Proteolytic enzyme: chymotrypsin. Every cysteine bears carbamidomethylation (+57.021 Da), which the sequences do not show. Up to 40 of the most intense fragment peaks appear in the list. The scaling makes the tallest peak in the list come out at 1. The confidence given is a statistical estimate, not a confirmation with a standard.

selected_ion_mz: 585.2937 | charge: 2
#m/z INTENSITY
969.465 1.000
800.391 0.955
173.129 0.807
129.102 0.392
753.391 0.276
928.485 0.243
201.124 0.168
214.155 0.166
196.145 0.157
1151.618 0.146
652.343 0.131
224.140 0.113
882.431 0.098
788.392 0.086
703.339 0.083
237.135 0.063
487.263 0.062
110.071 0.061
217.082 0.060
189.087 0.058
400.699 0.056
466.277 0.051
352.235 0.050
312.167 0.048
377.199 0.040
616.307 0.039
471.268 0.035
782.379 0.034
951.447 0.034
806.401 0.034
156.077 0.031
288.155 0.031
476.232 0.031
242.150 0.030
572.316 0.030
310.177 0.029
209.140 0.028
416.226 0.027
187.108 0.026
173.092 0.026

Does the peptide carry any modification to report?
No modification to report.

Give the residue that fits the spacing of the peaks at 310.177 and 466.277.
Delta = 156.100; match: arginine (R) (residue mass 156.101).

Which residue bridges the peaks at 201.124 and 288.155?
Measured gap 87.031 versus residue mass 87.032: a match to serine (S).

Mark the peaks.
y2 +KY 310.177 | y3 +R 466.277 | y5 +GE 652.343 | y6 +T 753.391 | y6^2+ 377.199 | y7 +E 882.431 | y8 +S 969.465 | b2 +TV 201.124 | b3 +S 288.155 | y8-18 951.447 | y8-18^2+ 476.232 | a2 173.129 | internal-VS 187.108 | internal-SE-28 189.087 | internal-SE 217.082 | internal-GERK 471.268

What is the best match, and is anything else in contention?
TVSETGERKY - secure, 99%

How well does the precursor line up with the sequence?
theoretical_mz=585.2935; error=+0.4 ppm.

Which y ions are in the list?
y2, y3, y5, y6, y7 and y8.